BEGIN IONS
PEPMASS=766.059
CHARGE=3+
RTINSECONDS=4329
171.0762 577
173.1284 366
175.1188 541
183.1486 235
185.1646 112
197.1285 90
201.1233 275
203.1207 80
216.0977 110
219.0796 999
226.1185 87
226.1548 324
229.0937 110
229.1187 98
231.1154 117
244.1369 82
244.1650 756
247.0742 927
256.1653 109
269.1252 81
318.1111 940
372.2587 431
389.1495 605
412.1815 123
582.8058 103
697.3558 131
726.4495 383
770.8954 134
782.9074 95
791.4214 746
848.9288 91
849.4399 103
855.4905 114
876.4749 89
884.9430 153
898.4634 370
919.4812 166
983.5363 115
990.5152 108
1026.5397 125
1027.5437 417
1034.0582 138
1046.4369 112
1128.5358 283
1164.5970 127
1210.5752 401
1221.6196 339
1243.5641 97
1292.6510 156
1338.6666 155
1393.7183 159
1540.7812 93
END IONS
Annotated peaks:
175.1188	y1
1027.5437	y9
726.4495	y6
173.1284	a2
1221.6196	y11
201.1233	b2
1393.7183	y13
1292.6510	y12
884.9430	y16 2+
770.8954	y14 2+
697.3558	y13 2+
1164.5970	y10
412.1815	b4-NH3
855.4905	y7
582.8058	y10 2+
1540.7812	y14
Matches:
1. VTNNVDLFTAGHGDEPILIDR (0.99)
PTMs: none; Monoisotopic mass: 2295.1495 Da; Explained intensity: 26%; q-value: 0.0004; Protein match: Uncharacterized protein (DPMN_068423, A0A9D4BWM5); Location: 512-532; Neutral mass: 2295.155 Da; Order not fixed by the main ion series: V1-T2, N3-V5, D6-L7, G13-D14, P16-D20

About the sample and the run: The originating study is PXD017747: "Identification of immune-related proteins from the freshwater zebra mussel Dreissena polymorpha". The sample derives from Dreissena polymorpha. Protein digestion was performed with trypsin. The spectra were recorded on Q Exactive HF.